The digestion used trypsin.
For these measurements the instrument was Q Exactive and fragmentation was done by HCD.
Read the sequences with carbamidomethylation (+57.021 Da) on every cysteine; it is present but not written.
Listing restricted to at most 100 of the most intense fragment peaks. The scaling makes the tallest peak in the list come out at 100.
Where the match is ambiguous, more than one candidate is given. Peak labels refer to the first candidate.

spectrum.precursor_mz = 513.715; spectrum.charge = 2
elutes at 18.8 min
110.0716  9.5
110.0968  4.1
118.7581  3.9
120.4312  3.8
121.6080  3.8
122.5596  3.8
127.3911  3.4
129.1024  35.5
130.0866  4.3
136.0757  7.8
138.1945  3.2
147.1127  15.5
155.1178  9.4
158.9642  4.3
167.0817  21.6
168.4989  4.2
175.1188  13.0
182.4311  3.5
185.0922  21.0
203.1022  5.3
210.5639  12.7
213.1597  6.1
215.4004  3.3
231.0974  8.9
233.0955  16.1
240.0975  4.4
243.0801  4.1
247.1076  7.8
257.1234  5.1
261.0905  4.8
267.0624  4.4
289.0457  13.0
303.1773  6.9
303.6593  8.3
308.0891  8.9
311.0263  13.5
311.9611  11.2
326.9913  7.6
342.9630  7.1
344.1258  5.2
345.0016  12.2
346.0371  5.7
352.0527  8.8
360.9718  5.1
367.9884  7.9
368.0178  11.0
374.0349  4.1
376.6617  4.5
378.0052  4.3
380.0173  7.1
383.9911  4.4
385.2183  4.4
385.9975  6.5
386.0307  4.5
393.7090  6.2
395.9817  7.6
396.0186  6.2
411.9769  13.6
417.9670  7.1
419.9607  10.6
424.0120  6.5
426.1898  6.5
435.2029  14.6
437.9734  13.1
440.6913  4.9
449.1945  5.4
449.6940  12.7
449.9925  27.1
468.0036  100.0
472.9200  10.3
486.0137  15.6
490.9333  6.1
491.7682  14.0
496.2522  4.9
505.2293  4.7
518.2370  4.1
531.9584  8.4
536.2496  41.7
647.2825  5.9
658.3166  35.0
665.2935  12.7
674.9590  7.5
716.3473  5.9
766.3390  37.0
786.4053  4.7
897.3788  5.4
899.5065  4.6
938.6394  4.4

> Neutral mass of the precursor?
Using (m/z − 1.00728) × 2, the mass is 1025.415 Da.

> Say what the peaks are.
- y1 +R, 175.12
- y3 +ME, 435.20
- y4 +T, 536.25
- y5 +E, 665.29
- y6 +T, 766.34
- y7 +M, 897.38
- y7(2+), 449.19
- b2 +EM, 261.09
- y4-H2O, 518.24
- y5-H2O, 647.28
- b2-H2O, 243.08
- b3-H2O, 344.13
- a2, 233.10

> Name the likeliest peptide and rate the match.
- EMTETMER [high]

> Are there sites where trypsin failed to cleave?
There are none.